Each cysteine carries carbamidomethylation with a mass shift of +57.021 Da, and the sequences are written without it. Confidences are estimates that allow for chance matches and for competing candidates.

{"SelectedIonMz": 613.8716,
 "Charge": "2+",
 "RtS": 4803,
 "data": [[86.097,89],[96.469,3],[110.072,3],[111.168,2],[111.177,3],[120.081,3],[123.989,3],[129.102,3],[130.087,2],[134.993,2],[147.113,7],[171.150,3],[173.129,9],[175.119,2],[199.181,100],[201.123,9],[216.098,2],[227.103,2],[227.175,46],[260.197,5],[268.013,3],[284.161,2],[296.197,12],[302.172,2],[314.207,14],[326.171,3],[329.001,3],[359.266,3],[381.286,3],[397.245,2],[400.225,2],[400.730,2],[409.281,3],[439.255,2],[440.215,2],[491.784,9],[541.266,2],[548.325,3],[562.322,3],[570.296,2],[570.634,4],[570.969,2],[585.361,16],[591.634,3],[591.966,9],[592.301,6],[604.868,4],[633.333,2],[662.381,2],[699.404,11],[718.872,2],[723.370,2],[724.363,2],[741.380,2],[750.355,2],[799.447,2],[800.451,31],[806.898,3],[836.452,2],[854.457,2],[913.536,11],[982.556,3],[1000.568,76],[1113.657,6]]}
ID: LLSLTNPEVLK - 99%
Modified residues: none
Calculated monoisotopic mass: 1225.7282 Da
Error: +0.4 ppm
Matched intensity: 84%
Backbone bonds with an ion: 9 of 10
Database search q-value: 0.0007
Species: Pristionchus pacificus
Observed mass: 1225.729 Da
Peak assignments: 86.097 imm(L/I); 129.102 y1-H2O; 130.087 y1-NH3; 147.113 y1; 173.129 internal LS-CO; 199.181 a2; 201.123 internal LS; 216.098 internal TN; 227.103 internal PE; 227.175 b2; 260.197 y2; 284.161 internal SLT-H2O; 296.197 b3-H2O; 302.172 internal SLT; 314.207 b3; 326.171 internal PEV; 359.266 y3; 400.730 y7^2; 409.281 b4-H2O; 439.255 internal PEVL; 440.215 internal NPEV; 491.784 y9-H2O^2; 548.325 y10-H2O^2; 585.361 y5; 604.868 p-H2O^2; 699.404 y6; 800.451 y7; 913.536 y8; 982.556 y9-H2O; 1000.568 y9; 1113.657 y10

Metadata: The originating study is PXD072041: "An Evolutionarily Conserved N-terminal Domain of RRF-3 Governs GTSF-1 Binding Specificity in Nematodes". The study's record names Caenorhabditis briggsae and Pristionchus pacificus. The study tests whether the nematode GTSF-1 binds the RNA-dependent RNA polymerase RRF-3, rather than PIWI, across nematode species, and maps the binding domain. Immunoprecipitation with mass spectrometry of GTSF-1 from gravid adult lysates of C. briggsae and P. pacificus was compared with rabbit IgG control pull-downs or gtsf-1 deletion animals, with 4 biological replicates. Sample conditions: material: whole animals (gravid adults); genotype: wild type; treatment: IgG control (rabbit IgG); time: adult; extract: immunoprecipitation. The peptides come from proteins digested with trypsin. Fragmentation: HCD; instrument: Q Exactive Plus.